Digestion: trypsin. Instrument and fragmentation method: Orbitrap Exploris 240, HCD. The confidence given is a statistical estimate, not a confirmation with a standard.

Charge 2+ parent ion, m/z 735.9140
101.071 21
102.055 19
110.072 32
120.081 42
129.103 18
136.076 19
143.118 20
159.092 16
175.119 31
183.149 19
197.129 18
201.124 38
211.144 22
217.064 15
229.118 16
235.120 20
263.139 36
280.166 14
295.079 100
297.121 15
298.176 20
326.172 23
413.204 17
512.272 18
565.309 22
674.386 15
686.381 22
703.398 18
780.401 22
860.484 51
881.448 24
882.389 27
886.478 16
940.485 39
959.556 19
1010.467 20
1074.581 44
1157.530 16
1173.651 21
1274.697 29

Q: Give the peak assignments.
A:
175.119: y1
197.129: b2
280.166: b3-H2O
298.176: b3
413.204: internal PTVD
512.272: b5
674.386: y6
686.381: y13^2
860.484: y8
959.556: y9
1074.581: y10
1173.651: y11
1274.697: y12

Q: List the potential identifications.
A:
- VPTVDVSVVDLTAR (0.99)